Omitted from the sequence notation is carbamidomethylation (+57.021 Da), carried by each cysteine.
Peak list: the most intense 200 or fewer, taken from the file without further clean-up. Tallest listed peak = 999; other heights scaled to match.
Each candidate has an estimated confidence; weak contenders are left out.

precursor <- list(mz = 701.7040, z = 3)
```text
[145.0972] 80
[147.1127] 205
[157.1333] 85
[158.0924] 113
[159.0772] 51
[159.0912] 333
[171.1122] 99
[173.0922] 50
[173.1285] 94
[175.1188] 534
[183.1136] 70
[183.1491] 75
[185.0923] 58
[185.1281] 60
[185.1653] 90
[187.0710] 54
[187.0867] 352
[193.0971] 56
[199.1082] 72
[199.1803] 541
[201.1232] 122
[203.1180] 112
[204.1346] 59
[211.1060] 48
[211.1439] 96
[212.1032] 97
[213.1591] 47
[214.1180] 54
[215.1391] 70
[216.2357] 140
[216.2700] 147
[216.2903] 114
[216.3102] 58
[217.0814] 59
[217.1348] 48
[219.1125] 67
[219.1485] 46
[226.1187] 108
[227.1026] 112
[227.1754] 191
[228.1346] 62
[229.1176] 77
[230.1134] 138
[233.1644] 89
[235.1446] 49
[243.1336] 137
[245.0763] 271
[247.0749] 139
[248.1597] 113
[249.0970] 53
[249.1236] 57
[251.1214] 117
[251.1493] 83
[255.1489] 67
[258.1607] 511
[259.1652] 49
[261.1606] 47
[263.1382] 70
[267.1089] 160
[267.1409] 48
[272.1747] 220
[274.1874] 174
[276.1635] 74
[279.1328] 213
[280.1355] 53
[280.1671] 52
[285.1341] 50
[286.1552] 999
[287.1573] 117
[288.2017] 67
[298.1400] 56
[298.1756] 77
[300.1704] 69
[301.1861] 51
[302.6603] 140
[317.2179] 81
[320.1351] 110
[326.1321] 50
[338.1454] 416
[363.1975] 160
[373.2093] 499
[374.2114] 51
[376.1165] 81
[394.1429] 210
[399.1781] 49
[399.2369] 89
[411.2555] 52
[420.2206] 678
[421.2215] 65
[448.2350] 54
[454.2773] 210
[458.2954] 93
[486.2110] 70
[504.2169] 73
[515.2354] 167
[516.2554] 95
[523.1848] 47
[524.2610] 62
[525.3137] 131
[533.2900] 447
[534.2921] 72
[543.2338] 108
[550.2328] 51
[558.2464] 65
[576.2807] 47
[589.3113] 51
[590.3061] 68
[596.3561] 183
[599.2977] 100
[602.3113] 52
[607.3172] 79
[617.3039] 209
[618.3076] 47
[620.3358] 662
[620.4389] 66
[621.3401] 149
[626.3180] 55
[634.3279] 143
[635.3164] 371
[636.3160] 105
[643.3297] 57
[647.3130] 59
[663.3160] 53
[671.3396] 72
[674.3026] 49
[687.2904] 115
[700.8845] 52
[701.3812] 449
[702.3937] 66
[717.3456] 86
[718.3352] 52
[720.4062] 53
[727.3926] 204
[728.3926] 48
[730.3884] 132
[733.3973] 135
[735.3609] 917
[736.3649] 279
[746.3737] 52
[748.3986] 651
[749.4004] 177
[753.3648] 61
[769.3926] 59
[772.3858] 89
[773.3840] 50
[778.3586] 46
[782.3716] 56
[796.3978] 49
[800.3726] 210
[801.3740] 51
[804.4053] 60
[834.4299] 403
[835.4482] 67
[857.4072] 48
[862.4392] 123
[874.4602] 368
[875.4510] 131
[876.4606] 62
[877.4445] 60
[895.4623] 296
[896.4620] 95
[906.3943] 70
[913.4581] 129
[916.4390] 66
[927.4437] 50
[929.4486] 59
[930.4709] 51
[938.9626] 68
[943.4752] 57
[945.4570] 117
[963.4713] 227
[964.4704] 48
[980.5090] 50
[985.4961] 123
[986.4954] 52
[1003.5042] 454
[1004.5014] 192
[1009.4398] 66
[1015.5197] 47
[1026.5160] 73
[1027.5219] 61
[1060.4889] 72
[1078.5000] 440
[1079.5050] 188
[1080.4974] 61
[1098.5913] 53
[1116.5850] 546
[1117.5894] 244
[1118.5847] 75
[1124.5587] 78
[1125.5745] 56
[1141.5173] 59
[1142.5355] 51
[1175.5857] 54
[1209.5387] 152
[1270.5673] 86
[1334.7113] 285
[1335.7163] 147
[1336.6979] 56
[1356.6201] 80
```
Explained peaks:
y1: 175.12
y4: 533.29
y4(2+): 267.14
y5: 634.33
y6: 733.40
y7: 862.44
y9: 1124.56
y11: 1334.71
y16(2+): 938.96
y16(3+): 626.32
b2: 227.18
b7: 769.39
b15(2+): 834.43
y1-NH3: 158.09
y4-NH3: 516.26
y5-NH3: 617.30
y12-H2O(2+): 727.39
a2: 199.18
y4+i: 534.29
y5-NH3+i: 618.31
y11+i: 1335.72
Possible peptides:
1. LLGSFNHPLYVEVTPFNR [0.99]
Chemical formula: C99H147N25O26 | Theoretical neutral mass: 2102.0949 Da | Bonds covered: 9 of 17 | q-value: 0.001 | Protein match: Transient receptor potential cation channel (A0A068Y1V8) | Protein positions: 576-593 | Measured neutral mass: 2102.090 Da | Stretches of unproven order: G3-H7, P8-L9, Y10-V11, F16-N17

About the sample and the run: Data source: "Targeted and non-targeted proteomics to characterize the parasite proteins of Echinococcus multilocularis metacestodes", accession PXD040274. Material from Echinococcus multilocularis was analysed. Sample details: material: metacestode vesicle tissue; method: nanoLC C18, Q Exactive, data-dependent label-free. Digestion enzyme: trypsin. Method used for fragmentation: HCD.